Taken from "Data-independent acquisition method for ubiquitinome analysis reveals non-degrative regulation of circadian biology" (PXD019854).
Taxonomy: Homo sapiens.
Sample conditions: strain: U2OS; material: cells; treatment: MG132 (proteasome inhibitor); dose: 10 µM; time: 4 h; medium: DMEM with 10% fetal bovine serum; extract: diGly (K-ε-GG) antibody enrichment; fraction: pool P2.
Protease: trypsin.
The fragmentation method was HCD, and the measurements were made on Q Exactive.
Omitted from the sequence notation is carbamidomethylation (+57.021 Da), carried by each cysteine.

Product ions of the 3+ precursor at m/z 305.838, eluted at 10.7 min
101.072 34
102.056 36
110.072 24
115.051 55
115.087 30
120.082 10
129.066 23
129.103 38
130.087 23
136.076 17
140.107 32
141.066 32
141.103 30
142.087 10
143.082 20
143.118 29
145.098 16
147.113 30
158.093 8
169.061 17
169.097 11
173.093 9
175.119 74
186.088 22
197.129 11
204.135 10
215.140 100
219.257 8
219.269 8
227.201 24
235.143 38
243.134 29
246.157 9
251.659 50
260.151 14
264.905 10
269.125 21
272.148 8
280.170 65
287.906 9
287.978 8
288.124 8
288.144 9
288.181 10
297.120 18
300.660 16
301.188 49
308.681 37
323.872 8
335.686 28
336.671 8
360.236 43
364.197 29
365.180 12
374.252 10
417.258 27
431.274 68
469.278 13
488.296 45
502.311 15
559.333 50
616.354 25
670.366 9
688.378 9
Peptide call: LEGGAAK[+114.0429]R - 99%
Elemental formula: C37H66N14O13; Theoretical neutral mass: 914.4934 Da; Share of listed intensity explained: 32%; Bond coverage: 6 of 7; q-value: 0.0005; Order not shown by the fragments: L1-E2
Peak annotations:
102.06 immonium E
158.09 y1-NH3
175.12 y1
186.09 int. GGA
215.14 a2
243.13 b2
280.17 y4++
308.68 y5++
417.26 y2
488.30 y3
559.33 y4
616.35 y5